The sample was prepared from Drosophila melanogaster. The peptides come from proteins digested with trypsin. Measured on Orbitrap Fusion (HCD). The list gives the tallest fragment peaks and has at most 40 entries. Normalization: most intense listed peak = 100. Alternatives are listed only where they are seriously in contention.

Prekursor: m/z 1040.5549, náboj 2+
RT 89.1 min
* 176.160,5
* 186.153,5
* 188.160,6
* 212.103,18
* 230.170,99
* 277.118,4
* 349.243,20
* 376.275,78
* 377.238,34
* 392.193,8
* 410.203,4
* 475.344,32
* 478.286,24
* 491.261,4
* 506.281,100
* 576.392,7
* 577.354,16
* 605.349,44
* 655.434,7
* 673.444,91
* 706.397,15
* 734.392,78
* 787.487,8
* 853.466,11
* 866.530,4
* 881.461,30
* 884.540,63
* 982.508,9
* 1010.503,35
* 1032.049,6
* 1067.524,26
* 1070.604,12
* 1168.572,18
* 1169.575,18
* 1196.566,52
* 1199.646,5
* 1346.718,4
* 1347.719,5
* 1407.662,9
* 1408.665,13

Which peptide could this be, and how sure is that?
  (+229.16)-FEVEFEGEPNPTVK(+229.16) - 0.99

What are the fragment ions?
PN internal (212.103); intact tag (230.170); EF internal (277.118); a_1 (349.243); y_1 (376.275); b_1 (377.238); PNPT internal (410.203); y_2 (475.344); a_2 (478.286); b_2 (506.281); y_3 (576.392); a_3 (577.354); b_3 (605.349); y_4-H2O (655.434); y_4 (673.444); a_4 (706.397); b_4 (734.392); y_5 (787.487); a_5 (853.466); y_6-H2O (866.530); b_5 (881.461); y_6 (884.540); a_6 (982.508); b_6 (1010.503); parent-NH3²⁺ (1032.049); b_7 (1067.524); y_8 (1070.604); a_8 (1168.572); a_8+i (1169.575); b_8 (1196.566); y_9 (1199.646); y_10 (1346.718); y_10+i (1347.719); b_10 (1407.662); b_10+i (1408.665)

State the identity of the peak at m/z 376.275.
The ion at m/z 376.275 is y_1, corresponding to the last residue (K), charge 1+.

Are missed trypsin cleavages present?
The peptide contains none.

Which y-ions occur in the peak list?
y1, y2, y3, y4, y5, y6, y8, y9 and y10.